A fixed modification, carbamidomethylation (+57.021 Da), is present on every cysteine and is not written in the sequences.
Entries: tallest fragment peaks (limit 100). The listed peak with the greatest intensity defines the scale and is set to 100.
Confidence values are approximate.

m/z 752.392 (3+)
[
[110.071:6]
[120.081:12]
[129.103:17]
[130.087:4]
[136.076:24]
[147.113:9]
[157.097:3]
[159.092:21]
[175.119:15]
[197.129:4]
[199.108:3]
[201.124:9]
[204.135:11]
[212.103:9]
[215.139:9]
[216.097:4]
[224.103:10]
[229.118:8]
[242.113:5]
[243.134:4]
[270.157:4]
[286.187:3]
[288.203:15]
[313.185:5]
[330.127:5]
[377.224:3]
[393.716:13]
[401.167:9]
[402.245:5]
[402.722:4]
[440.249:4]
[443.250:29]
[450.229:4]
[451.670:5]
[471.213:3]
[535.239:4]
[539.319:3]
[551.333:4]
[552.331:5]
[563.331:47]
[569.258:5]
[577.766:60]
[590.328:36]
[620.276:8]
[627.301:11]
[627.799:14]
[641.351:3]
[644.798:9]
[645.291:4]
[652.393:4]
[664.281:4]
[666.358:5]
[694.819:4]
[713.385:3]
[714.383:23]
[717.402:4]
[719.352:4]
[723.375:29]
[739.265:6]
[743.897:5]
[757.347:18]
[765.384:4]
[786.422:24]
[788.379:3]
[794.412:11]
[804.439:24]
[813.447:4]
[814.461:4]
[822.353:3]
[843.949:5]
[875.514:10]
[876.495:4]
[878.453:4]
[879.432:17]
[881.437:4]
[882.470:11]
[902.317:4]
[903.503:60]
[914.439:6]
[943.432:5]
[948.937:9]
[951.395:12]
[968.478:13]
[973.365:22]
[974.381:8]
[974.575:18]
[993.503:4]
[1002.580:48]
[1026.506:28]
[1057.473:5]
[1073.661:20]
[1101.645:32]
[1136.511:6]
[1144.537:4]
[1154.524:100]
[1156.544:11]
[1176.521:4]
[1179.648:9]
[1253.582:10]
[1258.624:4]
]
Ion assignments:
- y1 +K, 147.11
- y2 +G, 204.14
- y7, 757.35
- y8 +W, 943.43
- y9 +N, 1057.47
- y10 +P, 1154.52
- y10++, 577.77
- y11 +V, 1253.58
- y11++, 627.30
- y19++, 993.50
- b2 +(ac)-AR, 270.16
- b5 +PPV, 563.33
- b7 +PG, 717.40
- b8 +S, 804.44
- b8++, 402.72
- b9 +V, 903.50
- b10 +V, 1002.58
- b11 +V, 1101.65
- y1-H2O, 129.10
- y1-NH3, 130.09
- y10-H2O, 1136.51
- y10-NH3++, 569.26
- b8-H2O, 786.42
- b8-H2O++, 393.72
- b9-H2O++, 443.25
- a9, 875.51
- a10, 974.58
- internal-PV, 197.13
- internal-PN, 212.10
- internal-PGS-H2O, 224.10
- internal-PGS, 242.11
- internal-PGSVV, 440.25
- internal-PNWH, 535.24
- internal-PGSVVV, 539.32
- internal-PNWHE, 664.28
- H immonium, 110.07
- W immonium, 159.09
- y11++ isotope, 627.80
What it could be: {"(ac)-ARPPVPGSVVVPNWHESAEGK": "very high"}
Chemical formula: C101H155N29O30
Monoisotopic mass: 2254.1495 Da
Explained intensity: 56%
Source protein: Ciliogenesis and planar polarity effector 2 (CPLANE2, Q9BU20)
Position in protein: 2-22
Observed mass: 2254.154 Da

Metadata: Taxonomy: Homo sapiens. The protease used was trypsin. Note that fragmentation was by HCD.